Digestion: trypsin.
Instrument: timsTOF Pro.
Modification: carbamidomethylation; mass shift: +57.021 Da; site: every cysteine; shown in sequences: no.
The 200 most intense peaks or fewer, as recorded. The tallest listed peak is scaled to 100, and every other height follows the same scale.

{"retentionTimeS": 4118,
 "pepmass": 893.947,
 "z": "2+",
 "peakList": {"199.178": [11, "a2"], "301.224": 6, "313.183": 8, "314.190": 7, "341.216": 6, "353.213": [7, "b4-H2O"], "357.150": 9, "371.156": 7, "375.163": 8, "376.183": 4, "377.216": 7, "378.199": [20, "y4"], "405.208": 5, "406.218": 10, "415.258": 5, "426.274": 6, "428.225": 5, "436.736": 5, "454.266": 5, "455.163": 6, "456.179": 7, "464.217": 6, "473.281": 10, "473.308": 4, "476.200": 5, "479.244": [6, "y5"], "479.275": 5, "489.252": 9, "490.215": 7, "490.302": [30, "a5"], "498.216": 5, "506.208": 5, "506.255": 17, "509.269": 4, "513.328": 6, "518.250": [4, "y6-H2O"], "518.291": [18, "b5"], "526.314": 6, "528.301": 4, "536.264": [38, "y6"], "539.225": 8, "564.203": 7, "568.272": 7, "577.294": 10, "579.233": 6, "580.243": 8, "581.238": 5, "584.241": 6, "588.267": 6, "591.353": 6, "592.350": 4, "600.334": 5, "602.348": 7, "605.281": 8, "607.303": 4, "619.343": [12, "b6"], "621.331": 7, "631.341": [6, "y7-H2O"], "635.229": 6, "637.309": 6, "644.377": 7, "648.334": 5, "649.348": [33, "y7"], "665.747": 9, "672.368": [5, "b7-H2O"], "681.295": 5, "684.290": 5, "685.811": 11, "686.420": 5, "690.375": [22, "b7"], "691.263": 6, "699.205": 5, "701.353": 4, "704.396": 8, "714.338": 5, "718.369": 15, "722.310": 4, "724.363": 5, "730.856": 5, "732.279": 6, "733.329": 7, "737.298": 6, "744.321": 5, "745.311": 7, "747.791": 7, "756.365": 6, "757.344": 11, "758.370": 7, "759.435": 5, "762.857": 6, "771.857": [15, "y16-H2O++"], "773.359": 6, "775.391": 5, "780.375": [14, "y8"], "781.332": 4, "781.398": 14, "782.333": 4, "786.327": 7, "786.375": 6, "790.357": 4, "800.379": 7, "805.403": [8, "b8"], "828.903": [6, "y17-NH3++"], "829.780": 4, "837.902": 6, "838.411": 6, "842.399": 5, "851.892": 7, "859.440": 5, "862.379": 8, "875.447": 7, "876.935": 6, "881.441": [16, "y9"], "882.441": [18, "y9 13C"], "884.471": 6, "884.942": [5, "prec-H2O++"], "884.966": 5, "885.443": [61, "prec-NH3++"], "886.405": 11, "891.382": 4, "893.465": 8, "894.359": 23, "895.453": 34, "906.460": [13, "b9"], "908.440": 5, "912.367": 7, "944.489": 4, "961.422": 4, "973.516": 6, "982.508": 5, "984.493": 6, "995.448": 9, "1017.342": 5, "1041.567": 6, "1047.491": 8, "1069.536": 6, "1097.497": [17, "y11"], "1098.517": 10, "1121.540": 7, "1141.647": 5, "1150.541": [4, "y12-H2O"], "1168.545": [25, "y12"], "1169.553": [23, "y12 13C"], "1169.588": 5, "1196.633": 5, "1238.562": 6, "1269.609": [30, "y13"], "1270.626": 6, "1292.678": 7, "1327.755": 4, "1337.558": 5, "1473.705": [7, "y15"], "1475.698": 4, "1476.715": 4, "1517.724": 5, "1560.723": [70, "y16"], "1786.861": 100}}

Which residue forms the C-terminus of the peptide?
That is lysine (K).

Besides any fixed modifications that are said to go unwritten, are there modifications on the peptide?
No, none.

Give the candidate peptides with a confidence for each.
LLSGFTADTTMLGTSSGK (0.99)

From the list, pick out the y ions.
y4, y5, y6, y7, y8, y9, y11, y12, y13, y15 and y16.

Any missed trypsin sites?
Missed cleavages: none.